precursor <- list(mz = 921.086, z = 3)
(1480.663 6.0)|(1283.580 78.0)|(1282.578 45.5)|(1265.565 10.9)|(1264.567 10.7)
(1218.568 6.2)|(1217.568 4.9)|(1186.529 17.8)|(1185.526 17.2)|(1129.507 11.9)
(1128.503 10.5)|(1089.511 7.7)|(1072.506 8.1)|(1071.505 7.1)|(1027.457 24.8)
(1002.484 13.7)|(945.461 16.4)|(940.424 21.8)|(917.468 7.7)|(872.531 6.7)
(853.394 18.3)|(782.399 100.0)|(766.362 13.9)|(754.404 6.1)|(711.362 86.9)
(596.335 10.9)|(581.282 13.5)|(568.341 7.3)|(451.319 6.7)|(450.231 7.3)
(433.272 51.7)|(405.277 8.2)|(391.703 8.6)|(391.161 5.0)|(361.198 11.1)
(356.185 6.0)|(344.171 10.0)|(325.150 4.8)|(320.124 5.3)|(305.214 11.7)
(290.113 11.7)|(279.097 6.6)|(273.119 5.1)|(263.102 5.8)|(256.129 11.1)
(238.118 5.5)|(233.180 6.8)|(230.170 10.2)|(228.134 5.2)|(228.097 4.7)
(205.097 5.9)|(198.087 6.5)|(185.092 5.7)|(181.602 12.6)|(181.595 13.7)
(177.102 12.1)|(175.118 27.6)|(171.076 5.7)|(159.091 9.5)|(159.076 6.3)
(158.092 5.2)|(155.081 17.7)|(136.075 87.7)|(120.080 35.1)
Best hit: [+304.2071]-QYDAYGSAGFDPGTSSSGQGYWR, 0.99
Modified residues: a TMTpro tag on the N-terminus | Theoretical neutral mass: 2760.2377 Da | Bonds covered: 18 of 22 | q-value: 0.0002 | From protein: DnaJ homolog subfamily A member 3, mitochondrial (Dnaja3, Q99M87) | Residues the ladder does not order: A8-G9, F10-D11, G18-Q19, G20-Y21
Peaks accounted for: 782.399 = b(4) | 136.075 = imm(Y) | 711.362 = b(3) | 433.272 = b(1) | 1282.578 = y(12) | 120.080 = imm(F) | 175.118 = y(1) | 1027.457 = y(9) | 940.424 = y(8) | 853.394 = y(7) | 1186.529 = y(11) isotope | 155.081 = internal PG | 1185.526 = y(11) | 945.461 = b(5) | 766.362 = y(6) | 1002.484 = b(6) | 581.282 = y(4) | 177.102 = internal GF-CO | 1129.507 = y(10) isotope | 305.214 = intact tag | 361.198 = y(2) | 256.129 = internal PGT | 1265.565 = y(12)-H2O isotope | 596.335 = b(2) | 1264.567 = y(12)-H2O | 1128.503 = y(10) | 344.171 = y(2)-NH3 | 159.091 = imm(W) | 405.277 = a(1) | 1072.506 = b(7)-H2O isotope | 917.468 = a(5) | 1089.511 = b(7) | 568.341 = a(2) | 1071.505 = b(7)-H2O | 279.097 = internal YD | 159.076 = internal SA | 1218.568 = b(9) isotope | 754.404 = a(4) | 205.097 = internal GF | 263.102 = internal FD | 238.118 = internal PGT-H2O | 320.124 = internal GFD | 158.092 = y(1)-NH3 | 273.119 = internal SGQ | 391.161 = internal AGFD | 1217.568 = b(9)

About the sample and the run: The sample was sourced from Mus musculus. Recorded for this sample: material: liver; mixed channels: liver from 8 mouse strains (129S1/SvImJ, A/J, C57BL/6J, CAST/EiJ, NOD/ShiLtJ, NZO/HlLtJ, PWK/PhJ, WSB/EiJ). Digested with trypsin. Fragmentation: HCD; instrument: Orbitrap Eclipse.